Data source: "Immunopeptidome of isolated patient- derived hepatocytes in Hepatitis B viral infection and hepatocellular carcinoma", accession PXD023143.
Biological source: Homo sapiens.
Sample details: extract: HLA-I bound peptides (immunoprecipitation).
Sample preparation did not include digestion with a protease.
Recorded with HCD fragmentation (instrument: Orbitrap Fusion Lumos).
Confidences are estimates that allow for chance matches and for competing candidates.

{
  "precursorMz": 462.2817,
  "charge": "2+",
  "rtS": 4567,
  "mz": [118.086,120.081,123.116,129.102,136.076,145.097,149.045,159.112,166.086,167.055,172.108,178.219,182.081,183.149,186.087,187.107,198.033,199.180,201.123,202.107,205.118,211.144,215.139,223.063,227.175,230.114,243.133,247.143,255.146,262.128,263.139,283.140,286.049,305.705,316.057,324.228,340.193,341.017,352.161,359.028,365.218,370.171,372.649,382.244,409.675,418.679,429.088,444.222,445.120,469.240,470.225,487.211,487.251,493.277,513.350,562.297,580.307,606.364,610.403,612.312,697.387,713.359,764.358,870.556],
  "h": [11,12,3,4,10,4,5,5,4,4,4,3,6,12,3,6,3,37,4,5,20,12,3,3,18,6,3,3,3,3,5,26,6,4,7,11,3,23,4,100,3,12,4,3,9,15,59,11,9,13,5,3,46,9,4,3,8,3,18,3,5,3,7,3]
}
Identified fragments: 118.086 [y1 +V] | 205.118 [y2 +S] | 487.251 [y5 +PGQ] | 697.387 [y7 +PL] | 227.175 [b2 +IL] | 324.228 [b3 +P] | 187.107 [y2-H2O] | 469.240 [y5-H2O] | 470.225 [y5-NH3] | 199.180 [a2] | 283.140 [int(PGQ)] | 365.218 [int(PLPG)] | 370.171 [int(PGQS)] | 493.277 [int(PLPGQ)] | 580.307 [int(PLPGQS)]
ID: ILPLPGQSV (confidence 0.99)
Mods: none
Elemental formula: C43H74N10O12
Theoretical neutral mass: 922.5488 Da
Matched intensity: 34%